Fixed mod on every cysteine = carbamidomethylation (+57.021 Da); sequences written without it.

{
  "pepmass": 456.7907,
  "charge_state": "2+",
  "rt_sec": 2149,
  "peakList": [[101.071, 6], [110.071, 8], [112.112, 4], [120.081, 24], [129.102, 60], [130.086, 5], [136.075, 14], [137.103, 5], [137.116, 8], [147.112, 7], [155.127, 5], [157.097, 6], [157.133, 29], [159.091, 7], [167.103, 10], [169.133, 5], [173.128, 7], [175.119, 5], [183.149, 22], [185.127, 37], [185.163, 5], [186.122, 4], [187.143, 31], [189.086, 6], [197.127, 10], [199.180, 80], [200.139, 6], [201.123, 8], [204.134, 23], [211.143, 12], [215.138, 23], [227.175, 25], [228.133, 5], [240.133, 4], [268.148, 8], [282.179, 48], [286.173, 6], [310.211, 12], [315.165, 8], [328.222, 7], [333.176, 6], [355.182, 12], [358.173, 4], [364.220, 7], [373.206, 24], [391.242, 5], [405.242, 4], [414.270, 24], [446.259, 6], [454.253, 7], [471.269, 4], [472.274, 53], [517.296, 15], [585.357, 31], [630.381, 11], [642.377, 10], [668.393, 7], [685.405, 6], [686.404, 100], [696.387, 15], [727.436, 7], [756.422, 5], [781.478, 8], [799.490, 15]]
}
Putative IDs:
1) LLTLVSTR(+10.01)	almost certain, 99%
Mods: a heavy SILAC label on R8; Chemical formula: C34[13C]6H75N7[15N]4O12; Theoretical neutral mass: 911.5679 Da; Matched intensity: 48%; Cleavages seen: 7 of 7; Protein: Bromodomain adjacent to zinc finger domain protein 1A (BAZ1A, Q9NRL2); Species: Homo sapiens; Neutral mass: 911.567 Da; Residues whose order the peaks leave open: none
Matched peaks: 686.404 is y6, 199.180 is a2, 472.274 is y4, 185.127 is y1, 585.357 is y5, 187.143 is int. LT-CO, 227.175 is b2, 373.206 is y3, 215.138 is int. LT, 799.490 is y7, 310.211 is b3-H2O, 197.127 is int. LT-H2O, 781.478 is y7-H2O, 328.222 is b3, 668.393 is y6-H2O, 286.173 is y2, 189.086 is int. ST, 391.242 is y7-H2O++

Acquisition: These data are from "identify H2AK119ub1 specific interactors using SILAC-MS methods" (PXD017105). The sample was prepared from Homo sapiens. Protein cleavage by trypsin. Mass spectrometer: Q Exactive. Fragmentation method: HCD.